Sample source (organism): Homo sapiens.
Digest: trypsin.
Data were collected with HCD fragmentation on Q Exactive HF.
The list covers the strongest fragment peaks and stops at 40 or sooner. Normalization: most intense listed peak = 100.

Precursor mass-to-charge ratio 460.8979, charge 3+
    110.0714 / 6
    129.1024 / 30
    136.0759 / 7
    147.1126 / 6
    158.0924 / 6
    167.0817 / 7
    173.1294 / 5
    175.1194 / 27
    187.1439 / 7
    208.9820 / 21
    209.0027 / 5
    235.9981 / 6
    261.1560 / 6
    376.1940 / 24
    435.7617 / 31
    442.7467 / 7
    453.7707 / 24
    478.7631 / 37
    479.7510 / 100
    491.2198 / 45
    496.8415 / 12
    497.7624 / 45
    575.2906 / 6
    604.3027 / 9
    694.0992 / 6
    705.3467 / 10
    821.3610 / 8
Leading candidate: DKIM(ox)ATTIDNSR
Reliability: firm, 98%
Next best: none
Elemental formula: C55H97N17O22S | Calculated mass: 1379.6715 Da | Precursor mass error: +0.3 ppm | Bonds covered: 6 of 11 | From protein: Keratin, type I cytoskeletal 15 (KRT15, P19012) | Neutral mass: 1379.672 Da | Residues whose order the peaks leave open: D1-A5, N10-S11
Fragment matches: y1 at 175.1194 | y3 at 376.1940 | y4 at 491.2198 | y5 at 604.3027 | y6 at 705.3467 | b5 at 575.2906 | y1-NH3 at 158.0924